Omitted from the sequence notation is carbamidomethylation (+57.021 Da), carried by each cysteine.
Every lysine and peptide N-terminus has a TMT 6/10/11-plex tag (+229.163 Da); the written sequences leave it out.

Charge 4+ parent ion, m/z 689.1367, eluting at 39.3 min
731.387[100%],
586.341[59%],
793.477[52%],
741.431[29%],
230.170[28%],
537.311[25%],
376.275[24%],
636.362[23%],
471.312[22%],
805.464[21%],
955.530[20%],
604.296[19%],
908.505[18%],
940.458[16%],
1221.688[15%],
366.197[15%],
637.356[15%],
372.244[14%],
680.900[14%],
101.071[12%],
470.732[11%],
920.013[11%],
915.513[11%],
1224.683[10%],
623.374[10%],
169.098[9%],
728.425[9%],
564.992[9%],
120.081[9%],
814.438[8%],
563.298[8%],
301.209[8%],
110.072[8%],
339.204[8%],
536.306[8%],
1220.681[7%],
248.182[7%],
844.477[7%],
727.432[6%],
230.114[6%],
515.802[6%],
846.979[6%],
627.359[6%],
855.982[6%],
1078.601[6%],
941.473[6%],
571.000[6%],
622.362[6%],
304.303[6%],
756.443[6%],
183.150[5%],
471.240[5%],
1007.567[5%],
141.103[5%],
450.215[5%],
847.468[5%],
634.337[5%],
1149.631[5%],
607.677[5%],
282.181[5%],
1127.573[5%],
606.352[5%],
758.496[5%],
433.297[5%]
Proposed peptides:
1) HGYEKPTPIQTQAIPAIMSGR (0.99)
Modifications: only the fixed ones
Elemental formula: C117[13C]8H203N31[15N]2O34S
Matched intensity: 46%
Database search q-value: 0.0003
From protein: Probable ATP-dependent RNA helicase DDX46 (Ddx46, Q62780)
Observed mass: 2752.518 Da
Order taken from the database: H1-K5, P6-T7, P8-I9, M18-R21
Peak annotations: y4 at 450.215, y5 at 563.298, y6 at 634.337, y7 at 731.387, y7++ at 366.197, y8 at 844.477, y9 at 915.513, b5++ at 537.311, b7++ at 636.362, b9++ at 741.431, b10++ at 805.464, b11++ at 855.982, b11+++ at 571.000, b12++ at 920.013, b13++ at 955.530, b13+++ at 637.356, b7-H2O++ at 627.359, b11-H2O++ at 846.979, b11-NH3++ at 847.468, AIP internal at 282.181, PIQ internal at 339.204, immonium Q at 101.071, immonium H at 110.072, tag ion at 230.170

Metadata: Organism: Rattus norvegicus. Conditions of this sample: material: adenohypophysis; multiplexed conditions: negative control and GnRH (gonadorelin) treated. Digest: trypsin. Mass spectrometer Q Exactive HF, fragmentation HCD.